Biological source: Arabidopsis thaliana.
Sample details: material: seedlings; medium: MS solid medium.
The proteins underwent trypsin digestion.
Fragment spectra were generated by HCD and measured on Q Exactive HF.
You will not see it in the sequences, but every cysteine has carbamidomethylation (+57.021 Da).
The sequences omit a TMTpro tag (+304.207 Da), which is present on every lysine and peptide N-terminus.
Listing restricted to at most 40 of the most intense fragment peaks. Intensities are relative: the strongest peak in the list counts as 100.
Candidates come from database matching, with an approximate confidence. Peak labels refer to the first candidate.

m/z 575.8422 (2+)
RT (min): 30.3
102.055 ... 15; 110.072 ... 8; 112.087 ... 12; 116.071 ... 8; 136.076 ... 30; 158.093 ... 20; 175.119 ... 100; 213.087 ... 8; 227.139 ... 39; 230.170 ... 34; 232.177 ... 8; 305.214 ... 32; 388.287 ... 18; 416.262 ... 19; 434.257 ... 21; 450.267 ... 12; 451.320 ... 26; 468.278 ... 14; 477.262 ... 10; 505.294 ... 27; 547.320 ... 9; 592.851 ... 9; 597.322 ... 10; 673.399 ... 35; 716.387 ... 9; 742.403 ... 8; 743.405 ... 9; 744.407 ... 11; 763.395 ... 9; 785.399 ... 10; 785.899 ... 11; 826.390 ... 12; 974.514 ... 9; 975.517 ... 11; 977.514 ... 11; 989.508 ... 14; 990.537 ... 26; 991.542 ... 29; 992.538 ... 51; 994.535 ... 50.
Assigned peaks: y1 at 175.119, whole tag at 305.214, y1-NH3 at 158.093, imm E at 102.055, imm R-NH3 at 112.087, y5 at 547.320
Rank 1: AVETAVTR, good
Formula: C43[13C]7H88N12[15N]2O16
Error: +1.8 ppm
Explained intensity: 23%
Bonds covered: 2 of 7